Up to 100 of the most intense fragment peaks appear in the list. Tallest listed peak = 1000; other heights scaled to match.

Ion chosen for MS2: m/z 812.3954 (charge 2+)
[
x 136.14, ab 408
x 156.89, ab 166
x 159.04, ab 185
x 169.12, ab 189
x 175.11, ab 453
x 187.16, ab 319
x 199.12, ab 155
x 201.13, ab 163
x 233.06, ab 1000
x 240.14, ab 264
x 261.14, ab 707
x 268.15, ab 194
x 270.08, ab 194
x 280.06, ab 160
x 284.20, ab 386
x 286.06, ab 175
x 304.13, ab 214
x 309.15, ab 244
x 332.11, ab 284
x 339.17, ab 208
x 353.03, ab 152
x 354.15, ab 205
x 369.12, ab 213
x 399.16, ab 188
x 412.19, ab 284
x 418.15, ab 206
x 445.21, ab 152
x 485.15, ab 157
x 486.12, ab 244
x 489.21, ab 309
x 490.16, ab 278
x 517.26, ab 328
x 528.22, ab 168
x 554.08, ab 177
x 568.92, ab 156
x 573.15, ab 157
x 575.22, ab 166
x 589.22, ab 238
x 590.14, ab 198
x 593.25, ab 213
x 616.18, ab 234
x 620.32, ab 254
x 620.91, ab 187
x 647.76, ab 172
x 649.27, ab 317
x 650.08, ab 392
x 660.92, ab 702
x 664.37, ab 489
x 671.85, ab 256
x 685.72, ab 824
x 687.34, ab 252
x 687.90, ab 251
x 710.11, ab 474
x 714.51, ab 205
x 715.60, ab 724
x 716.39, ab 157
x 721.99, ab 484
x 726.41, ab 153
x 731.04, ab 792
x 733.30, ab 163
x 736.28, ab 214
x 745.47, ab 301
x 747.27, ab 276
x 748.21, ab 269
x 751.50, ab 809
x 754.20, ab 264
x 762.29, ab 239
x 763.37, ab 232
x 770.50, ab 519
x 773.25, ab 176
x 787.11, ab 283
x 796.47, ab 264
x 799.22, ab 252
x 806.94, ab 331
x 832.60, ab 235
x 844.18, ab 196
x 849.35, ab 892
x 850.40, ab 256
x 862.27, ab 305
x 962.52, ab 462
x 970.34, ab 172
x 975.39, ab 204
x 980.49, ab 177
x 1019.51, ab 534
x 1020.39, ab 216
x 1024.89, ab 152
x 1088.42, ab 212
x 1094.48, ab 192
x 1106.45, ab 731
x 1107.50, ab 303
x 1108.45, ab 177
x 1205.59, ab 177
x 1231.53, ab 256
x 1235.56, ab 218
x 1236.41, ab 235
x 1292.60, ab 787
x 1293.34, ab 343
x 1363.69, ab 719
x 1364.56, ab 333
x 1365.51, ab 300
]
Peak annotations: 175.11 -> y1, 489.21 -> y4, 649.27 -> y5, 762.29 -> y6, 849.35 -> y7, 962.52 -> y8, 1019.51 -> y9, 1106.45 -> y10, 1235.56 -> y11, 1292.60 -> y12, 1363.69 -> y13, 261.14 -> b2, 332.11 -> b3, 862.27 -> b9, 975.39 -> b10, 270.08 -> y2-H2O, 233.06 -> a2, 304.13 -> a3, 850.40 -> y7 M+1, 1020.39 -> y9 M+1, 1107.50 -> y10 M+1, 1364.56 -> y13 M+1
Ranking: {"M(+15.99)LAGESGLSLC(+57.02)SNLR": "firm"}
Modified residues: oxidation on M1 and carbamidomethylation on C11 | Cleavages seen: 11 of 14 | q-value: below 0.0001 | Protein match: Two component transcriptional regulator, winged helix family (Tery_3164, Q10ZN2) | Taxon: Trichodesmium erythraeum

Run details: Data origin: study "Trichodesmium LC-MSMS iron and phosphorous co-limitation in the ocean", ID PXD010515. The sample material stems from Trichodesmium erythraeum IMS101. Proteolysis: trypsin. The instrument was Orbitrap Fusion. Low-resolution MS/MS; allow 0.5 m/z on fragment masses.